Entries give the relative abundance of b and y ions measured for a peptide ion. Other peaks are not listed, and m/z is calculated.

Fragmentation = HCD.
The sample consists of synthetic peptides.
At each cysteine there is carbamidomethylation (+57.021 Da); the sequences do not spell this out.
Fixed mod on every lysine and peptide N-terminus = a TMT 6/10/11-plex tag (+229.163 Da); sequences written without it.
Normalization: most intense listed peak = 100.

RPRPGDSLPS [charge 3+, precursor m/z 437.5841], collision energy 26
203.103 (Intensität 43) "y2"
454.767 (Intensität 14) "b6++"
498.283 (Intensität 32) "b7++"
554.825 (Intensität 100) "b8++"

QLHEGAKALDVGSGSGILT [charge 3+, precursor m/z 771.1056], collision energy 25
120.066 (Intensität 5) "y1"
233.150 (Intensität 36) "y2"
369.211 (Intensität 2) "b4++"
471.313 (Intensität 2) "b2"
611.869 (Intensität 9) "b7++"
634.341 (Intensität 2) "y7"
647.388 (Intensität 9) "b8++"
691.362 (Intensität 2) "y8"
703.930 (Intensität 20) "b9++"
737.414 (Intensität 5) "b4"
759.440 (Intensität 7) "y14++"
761.443 (Intensität 61) "b10++"
790.430 (Intensität 2) "y9"
810.977 (Intensität 27) "b11++"
839.488 (Intensität 14) "b12++"
883.004 (Intensität 9) "b13++"
911.515 (Intensität 11) "b14++"
955.031 (Intensität 9) "b15++"
983.542 (Intensität 100) "b16++"
1040.084 (Intensität 86) "b17++"
1096.626 (Intensität 5) "b18++"

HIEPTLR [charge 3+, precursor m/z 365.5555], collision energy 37
175.119 (Intensität 30) "y1"
184.118 (Intensität 11) "b1++"
243.655 (Intensität 5) "y4++"
288.203 (Intensität 8) "y2"
367.229 (Intensität 100) "b1"
389.251 (Intensität 15) "y3"
480.313 (Intensität 11) "b2"
486.303 (Intensität 33) "y4"
609.356 (Intensität 2) "b3"
615.346 (Intensität 4) "y5"

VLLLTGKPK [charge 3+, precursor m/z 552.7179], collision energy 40
329.239 (Intensität 80) "b1"
376.276 (Intensität 14) "y1"
415.797 (Intensität 6) "y3++"
442.323 (Intensität 51) "b2"
444.308 (Intensität 21) "y4++"
473.328 (Intensität 100) "y2"
494.831 (Intensität 32) "y5++"
551.373 (Intensität 35) "y6++"
555.407 (Intensität 42) "b3"
592.413 (Intensität 30) "b7++"
607.915 (Intensität 29) "y7++"
664.458 (Intensität 40) "y8++"
668.491 (Intensität 17) "b4"
769.539 (Intensität 7) "b5"
826.560 (Intensität 2) "b6"
887.608 (Intensität 8) "y4"
988.656 (Intensität 8) "y5"
1101.740 (Intensität 5) "y6"
1214.824 (Intensität 1) "y7"

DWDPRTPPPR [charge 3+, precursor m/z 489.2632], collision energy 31
175.119 (Intensität 2) "y1"
345.197 (Intensität 2) "b1"
410.743 (Intensität 100) "y7++"
466.277 (Intensität 3) "y4"
531.276 (Intensität 1) "b2"
567.325 (Intensität 3) "y5"
646.303 (Intensität 48) "b3"

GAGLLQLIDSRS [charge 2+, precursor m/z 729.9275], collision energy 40
262.151 (Intensität 34) "y2"
287.192 (Intensität 12) "b1"
349.183 (Intensität 100) "y3"
358.229 (Intensität 8) "b2"
415.250 (Intensität 19) "b3"
464.210 (Intensität 4) "y4"
528.334 (Intensität 41) "b4"
641.418 (Intensität 28) "b5"
677.406 (Intensität 3) "b11++"
690.378 (Intensität 3) "y6"
769.477 (Intensität 34) "b6"
882.561 (Intensität 10) "b7"
931.521 (Intensität 2) "y8"
995.645 (Intensität 3) "b8"
1101.626 (Intensität 2) "y10"
1110.672 (Intensität 10) "b9"

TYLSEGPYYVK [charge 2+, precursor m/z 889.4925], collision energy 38
331.218 (Intensität 74) "b1"
376.276 (Intensität 100) "y1"
475.344 (Intensität 41) "y2"
494.281 (Intensität 67) "b2"
607.365 (Intensität 44) "b3"
638.407 (Intensität 27) "y3"
694.397 (Intensität 26) "b4"
823.440 (Intensität 23) "b5"
880.461 (Intensität 22) "b6"
898.524 (Intensität 13) "y5"
955.545 (Intensität 20) "y6"
977.514 (Intensität 2) "b7"
1084.588 (Intensität 3) "y7"
1140.578 (Intensität 7) "b8"
1171.620 (Intensität 6) "y8"
1284.704 (Intensität 2) "y9"
1303.641 (Intensität 3) "b9"
1402.709 (Intensität 1) "b10"

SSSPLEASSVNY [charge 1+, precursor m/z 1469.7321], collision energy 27
317.202 (Intensität 4) "b1"
404.234 (Intensität 9) "b2"
491.266 (Intensität 28) "b3"
701.403 (Intensität 27) "b5"
830.446 (Intensität 85) "b6"
882.420 (Intensität 1) "y8"
901.483 (Intensität 77) "b7"
979.473 (Intensität 21) "y9"
988.515 (Intensität 55) "b8"
1066.505 (Intensität 5) "y10"
1075.547 (Intensität 66) "b9"
1153.537 (Intensität 4) "y11"
1174.615 (Intensität 100) "b10"
1288.658 (Intensität 78) "b11"